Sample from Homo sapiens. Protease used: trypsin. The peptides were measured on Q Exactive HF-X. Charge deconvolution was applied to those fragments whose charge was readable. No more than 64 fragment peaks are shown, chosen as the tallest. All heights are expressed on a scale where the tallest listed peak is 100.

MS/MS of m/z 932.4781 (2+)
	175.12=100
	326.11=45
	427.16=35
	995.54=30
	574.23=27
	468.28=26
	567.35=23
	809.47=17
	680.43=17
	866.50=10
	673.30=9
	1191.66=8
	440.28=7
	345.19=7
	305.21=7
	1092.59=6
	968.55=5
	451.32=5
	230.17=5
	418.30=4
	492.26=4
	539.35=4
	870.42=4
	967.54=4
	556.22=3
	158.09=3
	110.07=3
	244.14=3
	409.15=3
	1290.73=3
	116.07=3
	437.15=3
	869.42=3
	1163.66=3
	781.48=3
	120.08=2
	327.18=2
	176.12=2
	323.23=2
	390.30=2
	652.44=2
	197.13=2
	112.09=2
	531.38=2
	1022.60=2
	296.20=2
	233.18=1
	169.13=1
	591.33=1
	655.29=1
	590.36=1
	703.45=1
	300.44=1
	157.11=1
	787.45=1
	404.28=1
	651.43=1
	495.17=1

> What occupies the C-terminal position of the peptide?
R (arginine).

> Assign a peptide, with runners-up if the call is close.
[TMTpro]-YVLEGEPVVFTC[Trioxidation]R [0.90]

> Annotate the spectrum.
112.09 immonium R-NH3, 120.08 immonium F, 157.11 y1-H2O, 158.09 y1-NH3, 169.13 int. PV-CO, 175.12 y1, 197.13 int. PV, 296.20 int. PVV, 305.21 tag ion, 326.11 y2, 409.15 y3-H2O, 427.16 y3, 440.28 a1, 468.28 b1, 539.35 a2, 556.22 y4-H2O, 567.35 b2, 574.23 y4, 652.44 a3, 655.29 y5-H2O, 673.30 y5, 680.43 b3, 781.48 a4, 809.47 b4, 866.50 b5, 869.42 y7, 967.54 a6, 995.54 b6, 1092.59 b7, 1163.66 a8, 1191.66 b8, 1290.73 b9

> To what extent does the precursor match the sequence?
The deviation from the calculated m/z of 932.4777 is +0.4 ppm.